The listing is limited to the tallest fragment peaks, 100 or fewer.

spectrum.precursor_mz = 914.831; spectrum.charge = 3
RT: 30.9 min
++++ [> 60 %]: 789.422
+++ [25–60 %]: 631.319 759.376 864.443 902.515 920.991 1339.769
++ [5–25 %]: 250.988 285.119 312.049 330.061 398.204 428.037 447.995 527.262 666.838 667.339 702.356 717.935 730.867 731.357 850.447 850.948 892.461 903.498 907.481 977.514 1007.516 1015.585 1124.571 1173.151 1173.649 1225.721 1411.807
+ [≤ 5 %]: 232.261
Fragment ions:
789.422: y7
902.515: y8 +I
1015.585: y9 +L
1225.721: y11 +PL
1339.769: y13 +GG
1173.151: y23(2+)
285.119: b2 +(+27.99)-QQ
398.204: b3 +L
527.262: b9(2+)
1124.571: b10 +A
631.319: b11(2+) +H
666.838: b12(2+) +A
702.356: b13(2+) +A
730.867: b14(2+) +G
759.376: b15(2+) +G
864.443: b17(2+) +PL
920.991: b18(2+) +L
977.514: b19(2+) +I
667.339: b12(2+) isotope
1173.649: y23(2+) isotope
Candidate peptides:
#1 (+27.99)-QQLAEEVRAAHAAGGPLLIPAFAVER (0.40)
Observed mass: 2741.471 Da

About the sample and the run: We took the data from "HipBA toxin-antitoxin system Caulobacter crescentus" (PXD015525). Derived from Caulobacter vibrioides NA1000. The study examines three hipBA toxin-antitoxin modules in Caulobacter crescentus and their role in antibiotic persistence and phosphorylation of aminoacyl-tRNA synthetases. These runs are an initial phosphoproteome of unstressed wild-type NA1000 in exponential growth, analysed as strong cation exchange fractions enriched for phosphopeptides. Recorded for this sample: strain: NA1000; material: cells; genotype: wild type; time: exponential phase; medium: PYE; extract: SCX fraction, IMAC phosphopeptide enrichment. The digesting enzyme was trypsin. Mass spectrometer: Q Exactive. Fragmentation method: HCD.